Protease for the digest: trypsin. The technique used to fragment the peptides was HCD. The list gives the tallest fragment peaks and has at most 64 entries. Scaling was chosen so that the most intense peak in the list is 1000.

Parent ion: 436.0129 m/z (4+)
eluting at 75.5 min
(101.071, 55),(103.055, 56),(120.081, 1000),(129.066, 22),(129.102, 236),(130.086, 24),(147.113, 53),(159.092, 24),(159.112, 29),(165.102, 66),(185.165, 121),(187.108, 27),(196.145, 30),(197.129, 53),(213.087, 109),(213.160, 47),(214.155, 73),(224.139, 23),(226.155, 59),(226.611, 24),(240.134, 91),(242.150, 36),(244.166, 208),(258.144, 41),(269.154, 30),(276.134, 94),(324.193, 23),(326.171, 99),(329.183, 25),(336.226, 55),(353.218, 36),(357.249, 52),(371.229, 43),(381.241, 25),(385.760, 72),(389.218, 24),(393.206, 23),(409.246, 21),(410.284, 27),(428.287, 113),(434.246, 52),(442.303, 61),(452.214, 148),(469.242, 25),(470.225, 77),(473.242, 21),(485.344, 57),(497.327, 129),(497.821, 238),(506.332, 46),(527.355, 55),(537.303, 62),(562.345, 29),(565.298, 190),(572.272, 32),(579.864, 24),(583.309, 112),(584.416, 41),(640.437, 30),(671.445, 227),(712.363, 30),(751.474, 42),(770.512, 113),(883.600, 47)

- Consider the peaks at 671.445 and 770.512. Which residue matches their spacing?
  Observed difference: 99.067. Matching residue: valine (V). Residue mass: 99.068.

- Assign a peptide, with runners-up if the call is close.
  1. EKPDIFQLVSVKLPK, probability 0.99

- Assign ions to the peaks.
  147.113 is y1, 244.166 is y2, 357.249 is y3, 485.344 is y4, 584.416 is y5, 671.445 is y6, 336.226 is y6^2, 770.512 is y7, 385.760 is y7^2, 883.600 is y8, 442.303 is y8^2, 506.332 is y9^2, 579.864 is y10^2, 258.144 is b2, 470.225 is b4, 583.309 is b5, 129.102 is y1-18, 130.086 is y1-17, 226.155 is y2-18, 497.327 is y9-18^2, 497.821 is y9-17^2, 240.134 is b2-18, 452.214 is b4-18, 226.611 is b4-18^2, 565.298 is b5-18, 712.363 is b6-18, 159.112 is int. VS-28, 185.165 is int. LV-28, 187.108 is int. VS, 213.087 is int. PD, 213.160 is int. LV, 214.155 is int. QL-28, 242.150 is int. QL, 276.134 is int. FQ, 326.171 is int. PDI, 389.218 is int. IFQ, 428.287 is int. SVKL, 473.242 is int. PDIF, 101.071 is Q immonium, 120.081 is F immonium